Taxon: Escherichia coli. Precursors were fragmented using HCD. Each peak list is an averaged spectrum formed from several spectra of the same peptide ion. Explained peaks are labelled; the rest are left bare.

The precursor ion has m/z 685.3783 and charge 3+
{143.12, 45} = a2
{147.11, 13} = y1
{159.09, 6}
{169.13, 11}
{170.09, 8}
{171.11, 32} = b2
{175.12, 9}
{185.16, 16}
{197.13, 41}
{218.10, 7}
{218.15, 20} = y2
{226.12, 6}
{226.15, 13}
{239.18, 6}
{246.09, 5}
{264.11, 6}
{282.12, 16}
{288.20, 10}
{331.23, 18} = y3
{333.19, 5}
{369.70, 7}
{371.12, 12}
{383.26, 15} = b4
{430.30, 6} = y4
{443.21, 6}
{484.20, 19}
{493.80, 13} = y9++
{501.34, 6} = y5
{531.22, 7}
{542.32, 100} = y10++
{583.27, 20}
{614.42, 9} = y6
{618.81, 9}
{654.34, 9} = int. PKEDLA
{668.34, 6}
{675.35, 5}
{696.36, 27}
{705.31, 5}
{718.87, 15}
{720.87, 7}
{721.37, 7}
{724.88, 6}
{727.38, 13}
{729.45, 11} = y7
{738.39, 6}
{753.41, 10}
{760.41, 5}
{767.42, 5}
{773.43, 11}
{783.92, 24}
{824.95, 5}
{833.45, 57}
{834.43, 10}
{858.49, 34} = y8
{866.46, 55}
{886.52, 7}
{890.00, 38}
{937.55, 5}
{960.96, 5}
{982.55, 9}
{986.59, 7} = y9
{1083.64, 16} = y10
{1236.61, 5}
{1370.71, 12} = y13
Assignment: AVIVIM[Carbamidomethyl]GDDPKEDLAVLAK (very likely)
Mods: carbamidomethylation on M6
Calculated monoisotopic mass: 2053.1129 Da
Bond coverage: 13 of 18
From protein: Inner membrane lipoprotein DcrB (dcrB, P0AEE1)